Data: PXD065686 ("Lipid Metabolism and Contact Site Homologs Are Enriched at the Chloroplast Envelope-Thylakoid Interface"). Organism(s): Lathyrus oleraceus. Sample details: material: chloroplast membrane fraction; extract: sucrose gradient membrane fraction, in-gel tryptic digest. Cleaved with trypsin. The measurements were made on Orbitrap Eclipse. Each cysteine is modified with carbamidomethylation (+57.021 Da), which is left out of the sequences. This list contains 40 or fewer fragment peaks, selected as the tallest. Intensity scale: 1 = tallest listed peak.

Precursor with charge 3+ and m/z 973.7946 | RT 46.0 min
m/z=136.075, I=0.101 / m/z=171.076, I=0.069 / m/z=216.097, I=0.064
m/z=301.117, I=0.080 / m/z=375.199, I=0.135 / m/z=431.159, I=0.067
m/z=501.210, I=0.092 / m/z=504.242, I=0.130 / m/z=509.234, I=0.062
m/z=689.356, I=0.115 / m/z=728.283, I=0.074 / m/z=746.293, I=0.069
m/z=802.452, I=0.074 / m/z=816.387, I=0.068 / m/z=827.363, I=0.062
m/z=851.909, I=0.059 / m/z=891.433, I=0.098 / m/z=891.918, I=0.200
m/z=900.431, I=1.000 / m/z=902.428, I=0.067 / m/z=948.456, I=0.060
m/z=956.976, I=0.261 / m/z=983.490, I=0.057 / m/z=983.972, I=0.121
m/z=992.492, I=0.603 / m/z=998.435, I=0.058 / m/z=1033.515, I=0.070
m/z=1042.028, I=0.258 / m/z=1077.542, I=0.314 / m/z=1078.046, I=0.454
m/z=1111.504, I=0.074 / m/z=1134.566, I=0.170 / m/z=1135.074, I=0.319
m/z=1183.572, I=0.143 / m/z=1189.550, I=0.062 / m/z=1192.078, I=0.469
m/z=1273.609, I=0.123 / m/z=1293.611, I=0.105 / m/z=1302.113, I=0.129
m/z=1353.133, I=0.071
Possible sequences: {"GASTGYDNAVALPAGGRGDEEELGKENNK": "99%"}
PTMs: none; Formula: C120H191N37O48; Calculated mass: 2918.3642 Da; Mass error: -0.8 ppm; Share of listed intensity explained: 87%; Backbone bonds with an ion: 16 of 28; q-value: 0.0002; Stretches of unproven order: G1-S3, G15-E22, G24-K25, N27-K29
Assigned peaks:
m/z=136.075, I=0.101 "immonium Y" / m/z=171.076, I=0.069 "unassigned" / m/z=216.097, I=0.064 "b3"
m/z=301.117, I=0.080 "int DNA" / m/z=375.199, I=0.135 "y3" / m/z=431.159, I=0.067 "unassigned"
m/z=501.210, I=0.092 "unassigned" / m/z=504.242, I=0.130 "y4" / m/z=509.234, I=0.062 "unassigned"
m/z=689.356, I=0.115 "y6" / m/z=728.283, I=0.074 "unassigned" / m/z=746.293, I=0.069 "unassigned"
m/z=802.452, I=0.074 "y7" / m/z=816.387, I=0.068 "y15(2+)" / m/z=827.363, I=0.062 "unassigned"
m/z=851.909, I=0.059 "y16(2+)" / m/z=891.433, I=0.098 "y17-H2O(2+)" / m/z=891.918, I=0.200 "y17-NH3(2+)"
m/z=900.431, I=1.000 "y17(2+)" / m/z=902.428, I=0.067 "unassigned" / m/z=948.456, I=0.060 "y18-NH3(2+)"
m/z=956.976, I=0.261 "y18(2+)" / m/z=983.490, I=0.057 "y19-H2O(2+)" / m/z=983.972, I=0.121 "y19-NH3(2+)"
m/z=992.492, I=0.603 "y19(2+)" / m/z=998.435, I=0.058 "unassigned" / m/z=1033.515, I=0.070 "y20-NH3(2+)"
m/z=1042.028, I=0.258 "y20(2+)" / m/z=1077.542, I=0.314 "y21(2+)" / m/z=1078.046, I=0.454 "y21(2+) isotope"
m/z=1111.504, I=0.074 "unassigned" / m/z=1134.566, I=0.170 "y22(2+)" / m/z=1135.074, I=0.319 "y22(2+) isotope"
m/z=1183.572, I=0.143 "y23-NH3(2+)" / m/z=1189.550, I=0.062 "unassigned" / m/z=1192.078, I=0.469 "y23(2+)"
m/z=1273.609, I=0.123 "y24(2+)" / m/z=1293.611, I=0.105 "y25-NH3(2+)" / m/z=1302.113, I=0.129 "y25(2+)"
m/z=1353.133, I=0.071 "unassigned"